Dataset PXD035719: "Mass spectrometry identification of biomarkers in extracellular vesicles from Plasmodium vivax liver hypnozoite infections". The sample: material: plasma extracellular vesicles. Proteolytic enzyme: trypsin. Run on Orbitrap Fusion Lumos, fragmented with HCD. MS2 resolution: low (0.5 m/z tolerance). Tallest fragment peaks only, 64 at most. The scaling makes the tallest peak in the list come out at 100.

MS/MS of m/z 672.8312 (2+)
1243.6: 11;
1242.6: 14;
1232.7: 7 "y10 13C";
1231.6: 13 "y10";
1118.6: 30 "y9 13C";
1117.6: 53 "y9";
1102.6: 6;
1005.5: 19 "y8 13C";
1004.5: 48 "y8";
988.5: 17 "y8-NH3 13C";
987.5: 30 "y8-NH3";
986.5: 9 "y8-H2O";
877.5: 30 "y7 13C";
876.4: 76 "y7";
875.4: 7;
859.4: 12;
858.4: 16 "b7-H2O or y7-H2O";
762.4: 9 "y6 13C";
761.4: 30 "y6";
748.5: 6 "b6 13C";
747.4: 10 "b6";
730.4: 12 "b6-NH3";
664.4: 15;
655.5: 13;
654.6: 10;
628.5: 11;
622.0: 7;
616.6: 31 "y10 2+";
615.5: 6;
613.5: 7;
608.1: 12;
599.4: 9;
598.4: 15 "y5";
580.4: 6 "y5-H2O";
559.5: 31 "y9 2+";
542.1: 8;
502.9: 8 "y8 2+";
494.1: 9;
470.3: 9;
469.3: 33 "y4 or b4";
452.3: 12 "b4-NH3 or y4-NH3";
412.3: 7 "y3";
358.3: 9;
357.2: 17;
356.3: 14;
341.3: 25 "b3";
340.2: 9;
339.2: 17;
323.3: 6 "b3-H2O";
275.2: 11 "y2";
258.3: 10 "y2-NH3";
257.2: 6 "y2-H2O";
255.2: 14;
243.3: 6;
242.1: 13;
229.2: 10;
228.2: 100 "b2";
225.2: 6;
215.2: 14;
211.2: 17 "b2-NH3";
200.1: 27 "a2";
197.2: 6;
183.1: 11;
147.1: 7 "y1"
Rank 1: INLQDYEGHQK
Estimated confidence: confident
Modifications: none | Chemical formula: C58H89N17O20 | Calculated mass: 1343.6470 Da | Precursor error: +0.6 ppm | Share of listed intensity explained: 71% | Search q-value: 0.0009 | Cleavage: one end was not made by the enzyme